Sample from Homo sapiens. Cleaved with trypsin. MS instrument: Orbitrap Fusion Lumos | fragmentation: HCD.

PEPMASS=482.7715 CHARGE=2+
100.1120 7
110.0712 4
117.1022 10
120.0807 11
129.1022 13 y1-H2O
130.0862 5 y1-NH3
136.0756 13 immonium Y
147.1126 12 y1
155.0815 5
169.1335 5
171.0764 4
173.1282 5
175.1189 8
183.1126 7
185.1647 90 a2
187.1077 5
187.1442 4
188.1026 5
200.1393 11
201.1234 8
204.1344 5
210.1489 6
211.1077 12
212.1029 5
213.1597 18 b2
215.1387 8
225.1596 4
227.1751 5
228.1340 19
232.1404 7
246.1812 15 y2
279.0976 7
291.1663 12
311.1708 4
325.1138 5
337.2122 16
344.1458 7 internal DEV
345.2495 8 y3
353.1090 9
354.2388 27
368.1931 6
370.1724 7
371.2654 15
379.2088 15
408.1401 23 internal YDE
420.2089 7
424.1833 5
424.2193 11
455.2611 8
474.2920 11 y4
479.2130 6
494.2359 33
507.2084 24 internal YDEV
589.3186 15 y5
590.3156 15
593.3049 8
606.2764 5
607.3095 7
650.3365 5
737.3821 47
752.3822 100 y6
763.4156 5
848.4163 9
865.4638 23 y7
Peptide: VIYDEVVK
Chance of being right: 0.99
Elemental formula: C45H73N9O14
Mass error: +0.8 ppm
Explained intensity: 45%
Protein match: Tricarboxylate transport protein, mitochondrial (SLC25A1, P53007)
Taxon: Homo sapiens
Neutral mass: 963.528 Da
Specificity: one end was not made by the enzyme
Order not fixed by the main ion series: none